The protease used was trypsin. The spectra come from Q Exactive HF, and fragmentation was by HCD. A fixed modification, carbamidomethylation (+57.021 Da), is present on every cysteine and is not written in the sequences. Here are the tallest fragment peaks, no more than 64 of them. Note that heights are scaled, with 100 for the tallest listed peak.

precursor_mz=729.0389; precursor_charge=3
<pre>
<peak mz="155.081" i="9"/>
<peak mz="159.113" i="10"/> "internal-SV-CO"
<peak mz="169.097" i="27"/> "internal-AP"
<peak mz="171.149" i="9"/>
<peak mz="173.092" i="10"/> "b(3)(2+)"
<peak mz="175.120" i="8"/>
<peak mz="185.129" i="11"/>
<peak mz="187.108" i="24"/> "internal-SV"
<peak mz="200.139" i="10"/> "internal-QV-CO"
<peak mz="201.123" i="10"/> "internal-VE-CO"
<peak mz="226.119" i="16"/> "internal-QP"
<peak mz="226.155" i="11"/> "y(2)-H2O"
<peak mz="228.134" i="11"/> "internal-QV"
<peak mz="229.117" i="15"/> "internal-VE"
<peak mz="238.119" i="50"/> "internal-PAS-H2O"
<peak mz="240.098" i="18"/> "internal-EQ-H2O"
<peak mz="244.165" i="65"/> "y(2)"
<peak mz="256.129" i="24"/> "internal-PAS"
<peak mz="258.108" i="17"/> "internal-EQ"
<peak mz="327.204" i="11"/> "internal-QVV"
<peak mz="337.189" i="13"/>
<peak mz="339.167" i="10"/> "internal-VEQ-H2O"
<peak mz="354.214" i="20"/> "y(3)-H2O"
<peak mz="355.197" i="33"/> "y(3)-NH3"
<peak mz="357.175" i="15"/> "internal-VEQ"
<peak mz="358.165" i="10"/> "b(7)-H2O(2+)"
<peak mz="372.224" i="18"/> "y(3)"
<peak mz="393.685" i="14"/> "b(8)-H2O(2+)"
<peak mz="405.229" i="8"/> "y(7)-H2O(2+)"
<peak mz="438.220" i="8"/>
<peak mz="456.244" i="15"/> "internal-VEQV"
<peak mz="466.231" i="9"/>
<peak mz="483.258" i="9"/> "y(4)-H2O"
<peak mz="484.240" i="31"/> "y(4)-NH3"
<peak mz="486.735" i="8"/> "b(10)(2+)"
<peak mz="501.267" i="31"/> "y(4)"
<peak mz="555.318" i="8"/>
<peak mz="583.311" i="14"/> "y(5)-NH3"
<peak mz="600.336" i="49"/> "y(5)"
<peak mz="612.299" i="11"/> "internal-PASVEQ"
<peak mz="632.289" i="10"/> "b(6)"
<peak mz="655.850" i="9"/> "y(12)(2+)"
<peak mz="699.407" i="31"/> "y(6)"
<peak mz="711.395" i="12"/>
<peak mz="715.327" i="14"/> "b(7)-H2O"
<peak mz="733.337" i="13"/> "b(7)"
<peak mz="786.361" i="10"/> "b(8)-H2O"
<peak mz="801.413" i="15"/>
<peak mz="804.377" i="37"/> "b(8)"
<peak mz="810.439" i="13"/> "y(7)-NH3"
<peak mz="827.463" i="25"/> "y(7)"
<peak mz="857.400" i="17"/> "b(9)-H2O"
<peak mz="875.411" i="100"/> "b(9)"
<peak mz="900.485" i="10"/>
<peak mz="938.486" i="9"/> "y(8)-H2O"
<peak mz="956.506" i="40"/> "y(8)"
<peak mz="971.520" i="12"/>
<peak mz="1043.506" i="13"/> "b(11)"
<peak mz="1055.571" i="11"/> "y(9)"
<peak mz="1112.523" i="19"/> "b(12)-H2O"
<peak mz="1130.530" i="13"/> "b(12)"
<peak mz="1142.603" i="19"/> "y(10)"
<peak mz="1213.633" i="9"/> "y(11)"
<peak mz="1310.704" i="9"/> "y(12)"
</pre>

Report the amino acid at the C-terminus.
That is lysine (K).

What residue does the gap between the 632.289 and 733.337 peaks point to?
Subtraction gives 101.048, which matches the residue mass of threonine (T) (101.048).

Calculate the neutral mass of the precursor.
By the relation M = (m/z − 1.00728) × 3, M is 2184.095 Da.

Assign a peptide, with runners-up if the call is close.
1. KSESEATAAPASVEQVVEQPK - high

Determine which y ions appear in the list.
y2, y3, y4, y5, y6, y7, y8, y9, y10, y11 and y12.

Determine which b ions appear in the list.
b3, b6, b7, b8, b9, b10, b11 and b12.

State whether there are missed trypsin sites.
Cleavage did not occur after K1; the total is 1.